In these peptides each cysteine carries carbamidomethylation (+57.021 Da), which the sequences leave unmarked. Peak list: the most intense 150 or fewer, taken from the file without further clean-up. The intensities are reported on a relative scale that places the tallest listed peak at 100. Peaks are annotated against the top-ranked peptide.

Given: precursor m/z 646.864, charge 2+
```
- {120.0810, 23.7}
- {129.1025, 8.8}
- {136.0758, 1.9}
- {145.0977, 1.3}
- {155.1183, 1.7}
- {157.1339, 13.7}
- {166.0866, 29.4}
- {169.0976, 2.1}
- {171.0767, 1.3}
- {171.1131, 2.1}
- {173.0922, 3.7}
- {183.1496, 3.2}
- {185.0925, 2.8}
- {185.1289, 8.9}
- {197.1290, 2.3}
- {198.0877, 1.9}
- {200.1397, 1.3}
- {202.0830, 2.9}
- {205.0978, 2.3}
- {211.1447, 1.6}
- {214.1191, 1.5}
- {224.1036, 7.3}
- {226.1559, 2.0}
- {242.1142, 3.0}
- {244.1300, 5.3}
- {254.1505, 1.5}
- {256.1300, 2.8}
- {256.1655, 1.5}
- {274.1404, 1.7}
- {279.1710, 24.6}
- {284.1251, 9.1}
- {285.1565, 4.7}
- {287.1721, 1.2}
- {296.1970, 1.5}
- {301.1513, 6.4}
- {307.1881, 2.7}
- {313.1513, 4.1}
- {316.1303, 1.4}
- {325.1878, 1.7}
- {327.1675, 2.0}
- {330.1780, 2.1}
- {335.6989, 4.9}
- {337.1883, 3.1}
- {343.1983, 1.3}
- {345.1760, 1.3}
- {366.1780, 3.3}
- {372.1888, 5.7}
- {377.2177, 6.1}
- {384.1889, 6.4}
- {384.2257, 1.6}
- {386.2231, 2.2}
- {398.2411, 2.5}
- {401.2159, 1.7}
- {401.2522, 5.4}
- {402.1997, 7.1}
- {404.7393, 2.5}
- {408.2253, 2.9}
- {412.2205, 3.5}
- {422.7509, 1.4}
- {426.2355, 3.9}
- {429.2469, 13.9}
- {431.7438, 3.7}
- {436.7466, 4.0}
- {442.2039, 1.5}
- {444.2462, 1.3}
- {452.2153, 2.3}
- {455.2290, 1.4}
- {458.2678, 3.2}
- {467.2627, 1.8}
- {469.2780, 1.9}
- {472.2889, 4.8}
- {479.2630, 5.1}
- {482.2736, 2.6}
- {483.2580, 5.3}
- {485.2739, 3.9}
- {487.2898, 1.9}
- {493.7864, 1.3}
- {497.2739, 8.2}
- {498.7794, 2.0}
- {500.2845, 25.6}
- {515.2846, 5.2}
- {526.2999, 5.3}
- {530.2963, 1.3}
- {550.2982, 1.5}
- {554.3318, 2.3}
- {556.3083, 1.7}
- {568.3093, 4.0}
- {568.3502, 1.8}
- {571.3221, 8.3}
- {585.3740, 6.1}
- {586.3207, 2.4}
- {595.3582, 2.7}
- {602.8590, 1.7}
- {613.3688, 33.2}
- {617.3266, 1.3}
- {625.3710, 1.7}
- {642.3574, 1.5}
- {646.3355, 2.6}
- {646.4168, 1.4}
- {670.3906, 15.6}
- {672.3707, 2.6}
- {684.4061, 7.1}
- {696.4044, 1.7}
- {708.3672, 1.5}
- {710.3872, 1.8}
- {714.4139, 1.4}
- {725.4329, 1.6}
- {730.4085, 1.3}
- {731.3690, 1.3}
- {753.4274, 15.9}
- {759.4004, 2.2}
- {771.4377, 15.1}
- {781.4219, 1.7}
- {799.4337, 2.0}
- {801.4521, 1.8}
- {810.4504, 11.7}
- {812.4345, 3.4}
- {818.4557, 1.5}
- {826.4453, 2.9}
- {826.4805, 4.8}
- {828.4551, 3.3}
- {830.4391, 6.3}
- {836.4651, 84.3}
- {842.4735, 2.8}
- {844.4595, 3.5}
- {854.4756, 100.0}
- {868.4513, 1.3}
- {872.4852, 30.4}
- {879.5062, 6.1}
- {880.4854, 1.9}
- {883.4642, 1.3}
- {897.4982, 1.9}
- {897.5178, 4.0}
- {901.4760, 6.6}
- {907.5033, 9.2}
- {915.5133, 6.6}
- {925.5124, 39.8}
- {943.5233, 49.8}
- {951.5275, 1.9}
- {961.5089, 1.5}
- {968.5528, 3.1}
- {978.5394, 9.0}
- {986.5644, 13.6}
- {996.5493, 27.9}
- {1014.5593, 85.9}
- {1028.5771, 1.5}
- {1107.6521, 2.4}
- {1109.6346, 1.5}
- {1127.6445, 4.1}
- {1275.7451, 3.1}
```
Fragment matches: 166.0866 y1 +F, 279.1710 y2 +I, 330.1780 b3 +KSN, 429.2469 b4 +V, 500.2845 b5 +A, 613.3688 b6 +L, 307.1881 b6^2, 670.3906 b7 +G, 335.6989 b7^2, 771.4377 b8 +T, 386.2231 b8^2, 872.4852 b9 +T, 436.7466 b9^2, 943.5233 b10 +A, 1014.5593 b11 +A, 1127.6445 b12 +I, 313.1513 b3-NH3, 412.2205 b4-NH3, 482.2736 b5-H2O, 483.2580 b5-NH3, 595.3582 b6-H2O, 753.4274 b8-H2O, 377.2177 b8-H2O^2, 854.4756 b9-H2O, 925.5124 b10-H2O, 996.5493 b11-H2O, 498.7794 b11-H2O^2, 1109.6346 b12-H2O, 401.2522 a4, 472.2889 a5, 585.3740 a6, 986.5644 a11, 145.0977 internal TA-CO, 157.1339 internal AL-CO, 171.1131 internal VA, 173.0922 internal TA, 185.1289 internal AL, 202.0830 internal SN, 214.1191 internal NV, 244.1300 internal TAA, 256.1300 internal TTA-H2O, 256.1655 internal AAI, 274.1404 internal TTA, 285.1565 internal NVA, 301.1513 internal SNV, 343.1983 internal ALGT, 345.1760 internal TTAA, 372.1888 internal SNVA, 398.2411 internal NVAL, 120.0810 imm(F)
Best hit: KSNVALGTTAAIF
Estimated probability: 99%
PTMs: none | Formula: C58H97N15O18 | Matched intensity: 63% | Backbone bonds with an ion: 10 of 12 | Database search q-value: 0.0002 | Protein match: Complex I-B14.7 (nduf-11, Q17512) | Specificity: one end was not made by the enzyme | Residues whose order the peaks leave open: K1-N3

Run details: The sample was obtained from Caenorhabditis elegans. Meiotic nuclei isolated from young adults; anti-HA immunoprecipitation of SYP-4::HA, SDS-PAGE, in-gel trypsin or chymotrypsin digestion; nanoLC C18 (HSS T3) coupled to Orbitrap Fusion Lumos, positive mode, data-dependent MS/MS; Mascot search with phospho (STY). Sample details: strain: syp-4::ha(ie29); gfp::cosa-1(meIs8); genotype: HA-tagged SYP-4, GFP-tagged COSA-1; material: meiotic nuclei from germline; time: young adult (48 hours after L1); medium: peptone-enriched nematode growth medium with E. coli OP50; treatment: bait: anti-HA antibody (SYP-4::HA); extract: anti-HA immunoprecipitation, in-gel digestion. Protein cleavage by chymotrypsin.